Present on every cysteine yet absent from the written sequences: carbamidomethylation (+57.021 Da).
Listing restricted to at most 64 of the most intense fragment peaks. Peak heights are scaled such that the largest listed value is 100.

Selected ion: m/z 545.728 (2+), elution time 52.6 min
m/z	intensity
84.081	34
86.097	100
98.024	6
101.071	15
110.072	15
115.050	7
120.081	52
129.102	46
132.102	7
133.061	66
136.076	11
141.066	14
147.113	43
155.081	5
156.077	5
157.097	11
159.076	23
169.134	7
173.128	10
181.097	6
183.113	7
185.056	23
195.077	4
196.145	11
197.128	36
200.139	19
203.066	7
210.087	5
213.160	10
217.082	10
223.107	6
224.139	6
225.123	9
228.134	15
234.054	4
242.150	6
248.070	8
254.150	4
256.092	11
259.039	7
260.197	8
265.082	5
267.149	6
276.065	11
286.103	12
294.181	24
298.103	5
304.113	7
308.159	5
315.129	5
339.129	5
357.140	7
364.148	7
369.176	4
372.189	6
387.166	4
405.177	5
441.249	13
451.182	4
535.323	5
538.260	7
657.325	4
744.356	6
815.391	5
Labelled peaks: 147.11 [y1]; 294.18 [y2]; 441.25 [y3]; 657.33 [y5]; 744.36 [y6]; 815.39 [y7]; 276.07 [b2]; 129.10 [y1-H2O]; 248.07 [a2]; 84.08 [K-NH3 immonium]; 120.08 [F immonium]
Assignment: DCASSEFFK (0.99)
Mods: only the fixed ones
Elemental formula: C47H67N11O17S
Matched intensity: 29%
Bonds covered: 6 of 8
Measured neutral mass: 1089.441 Da
Termini: one end was not made by the enzyme
Stretches of unproven order: D1-C2, S5-E6

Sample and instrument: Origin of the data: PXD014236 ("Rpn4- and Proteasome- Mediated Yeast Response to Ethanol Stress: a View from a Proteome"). Derived from Saccharomyces cerevisiae. Cells lysed by sonication in ProteaseMAX, reduced, alkylated, trypsin digested, desalted on Oasis HLB. Nano LC C18 (120 min gradient) on Q Exactive HF, DDA top 15. Sample conditions: medium: YPD. Protease used: trypsin. Which instrument? Q Exactive HF.